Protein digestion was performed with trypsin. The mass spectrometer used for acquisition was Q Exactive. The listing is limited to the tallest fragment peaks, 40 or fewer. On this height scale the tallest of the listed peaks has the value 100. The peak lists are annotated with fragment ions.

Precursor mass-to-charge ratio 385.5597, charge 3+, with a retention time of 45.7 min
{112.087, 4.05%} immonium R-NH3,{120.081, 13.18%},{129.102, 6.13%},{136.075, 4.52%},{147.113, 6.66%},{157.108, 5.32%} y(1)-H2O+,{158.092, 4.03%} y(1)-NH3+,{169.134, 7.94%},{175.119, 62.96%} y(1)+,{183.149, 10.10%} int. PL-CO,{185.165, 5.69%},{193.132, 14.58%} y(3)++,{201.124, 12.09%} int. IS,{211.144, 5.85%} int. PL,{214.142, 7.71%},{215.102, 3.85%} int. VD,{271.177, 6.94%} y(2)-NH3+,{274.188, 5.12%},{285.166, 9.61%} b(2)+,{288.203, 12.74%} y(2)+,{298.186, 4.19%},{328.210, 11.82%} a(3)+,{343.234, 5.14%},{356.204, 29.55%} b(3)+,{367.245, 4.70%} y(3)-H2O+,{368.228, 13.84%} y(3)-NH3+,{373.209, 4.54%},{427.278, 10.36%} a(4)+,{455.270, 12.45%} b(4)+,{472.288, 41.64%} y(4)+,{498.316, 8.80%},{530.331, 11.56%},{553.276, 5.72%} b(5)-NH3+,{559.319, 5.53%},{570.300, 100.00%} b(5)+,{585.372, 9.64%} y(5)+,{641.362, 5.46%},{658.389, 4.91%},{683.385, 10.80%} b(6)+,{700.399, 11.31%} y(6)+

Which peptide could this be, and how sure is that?
RQAVDISPLR
How sure: firm, 99%